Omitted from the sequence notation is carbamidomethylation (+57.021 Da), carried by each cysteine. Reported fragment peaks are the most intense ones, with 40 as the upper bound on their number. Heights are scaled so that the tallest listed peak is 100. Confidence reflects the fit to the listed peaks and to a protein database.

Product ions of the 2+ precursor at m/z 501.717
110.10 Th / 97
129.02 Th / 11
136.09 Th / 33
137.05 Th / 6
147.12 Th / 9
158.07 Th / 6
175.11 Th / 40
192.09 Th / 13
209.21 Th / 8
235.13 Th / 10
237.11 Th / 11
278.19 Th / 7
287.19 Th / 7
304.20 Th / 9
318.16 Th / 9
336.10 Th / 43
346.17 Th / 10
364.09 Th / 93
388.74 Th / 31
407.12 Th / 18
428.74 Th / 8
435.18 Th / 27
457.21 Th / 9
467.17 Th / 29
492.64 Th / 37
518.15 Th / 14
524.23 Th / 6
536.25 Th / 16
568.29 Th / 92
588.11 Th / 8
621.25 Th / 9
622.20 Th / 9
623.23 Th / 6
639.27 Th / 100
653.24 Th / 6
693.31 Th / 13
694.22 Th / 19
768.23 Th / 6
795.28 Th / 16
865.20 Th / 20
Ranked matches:
  [Gln->pyro-Glu]-QDHATYER	0.99
Chemical formula: C42H59N13O16
Explained intensity: 78%
Cleavages seen: 6 of 7
Precursor neutral mass: 1001.419 Da
Order not fixed by the main ion series: Q1-D2
Ions assigned:
imm. H: 110.10
imm. Y: 136.09
y1-NH3: 158.07
y1: 175.11
y2-NH3: 287.19
y2: 304.20
a3: 336.10
b3-H2O: 346.17
b3: 364.09
y6++: 388.74
a4: 407.12
b4: 435.18
y3: 467.17
parent-H2O++: 492.64
b5-H2O: 518.15
b5: 536.25
y4: 568.29
y5-H2O: 621.25
y5-NH3: 622.20
y5: 639.27

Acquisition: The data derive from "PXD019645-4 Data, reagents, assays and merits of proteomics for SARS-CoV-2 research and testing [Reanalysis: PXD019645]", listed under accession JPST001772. Peptides were produced with trypsin as the protease. The mass spectrometer was Orbitrap Fusion Lumos. Expect fragment mass errors of up to 0.5 m/z.